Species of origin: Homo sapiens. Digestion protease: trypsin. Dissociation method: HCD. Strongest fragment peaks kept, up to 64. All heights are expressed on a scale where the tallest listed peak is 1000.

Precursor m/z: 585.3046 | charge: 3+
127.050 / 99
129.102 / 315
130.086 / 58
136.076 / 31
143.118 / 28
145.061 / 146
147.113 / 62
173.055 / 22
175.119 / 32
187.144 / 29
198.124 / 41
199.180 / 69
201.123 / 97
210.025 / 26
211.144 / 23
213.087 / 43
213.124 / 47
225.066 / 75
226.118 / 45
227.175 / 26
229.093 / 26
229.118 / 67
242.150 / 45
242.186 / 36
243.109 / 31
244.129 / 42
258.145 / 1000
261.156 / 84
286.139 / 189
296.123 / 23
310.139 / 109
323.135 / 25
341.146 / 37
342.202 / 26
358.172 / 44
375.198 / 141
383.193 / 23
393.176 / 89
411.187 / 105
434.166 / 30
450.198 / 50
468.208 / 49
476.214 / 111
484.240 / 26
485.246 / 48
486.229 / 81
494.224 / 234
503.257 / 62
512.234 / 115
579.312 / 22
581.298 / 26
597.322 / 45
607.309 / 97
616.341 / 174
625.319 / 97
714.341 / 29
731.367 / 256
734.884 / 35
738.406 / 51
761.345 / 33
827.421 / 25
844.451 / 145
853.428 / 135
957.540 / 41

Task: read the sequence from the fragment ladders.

From precursor m/z 585.3046 and charge 3+, the neutral mass comes to 1752.892 Da.

Beginning at water plus a proton (19.018), read the y ions from the C-terminus:
y1 147.113: +128.095 = K
y2 261.156: +114.043 = N
y3 375.198: +114.042 = N
y4 503.257: +128.059 = Q
y5 616.341: +113.084 = L/I
y6 731.367: +115.026 = D
y7 844.451: +113.084 = L/I
y8 957.540: +113.089 = L/I
Intact peptide (MH+) less the final y ion: 796.36 = a stretch of undetermined residues

Reading from the N-terminal end, the b series starts at a proton (1.007):
b1 173.055: +172.048 = D with the terminal +57.02
b2 286.139: +113.084 = L/I
b3 383.193: +97.054 = P

Joining the ladders at b 383.193 and y 957.540: 414.17 = a stretch of undetermined residues

Putting the steps together: [Carbamidomethyl]-DLP<gap 414.17>LLDLQNNK. This is not a full sequence. I and L are not distinguished.

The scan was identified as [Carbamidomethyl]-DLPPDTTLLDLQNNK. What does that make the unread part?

414.17 = PDTT (calculated 414.175)
The whole peptide comes to 1752.889 Da, against 1752.892 measured.

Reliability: good
Other contenders: D[Carbamidomethyl]LPPDTTLLDLQNNK, speculative
Peak identities for the first candidate: y1 at 147.113 | y2 at 261.156 | y3 at 375.198 | y4 at 503.257 | y5 at 616.341 | y6 at 731.367 | y7 at 844.451 | y8 at 957.540 | y13^2+ at 734.884 | b1 at 173.055 | b2 at 286.139 | b3 at 383.193 | y1-18 at 129.102 | y1-17 at 130.086 | y2-17 at 244.129 | y3-17 at 358.172 | y4-18 at 485.246 | y4-17 at 486.229 | y6-17 at 714.341 | y7-17 at 827.421 | a1 at 145.061 | a2 at 258.145 | internal LL-28 at 199.180 | internal LD-28 at 201.123 | internal LP at 211.144 | internal PD at 213.087 | internal LL at 227.175 | internal NN at 229.093 | internal LD at 229.118 | internal LQ at 242.150 | internal QN at 243.109 | internal PPD at 310.139 | internal LLD at 342.202 | internal PPDT at 411.187 | internal PPDTT at 512.234 | internal PPDTTL at 625.319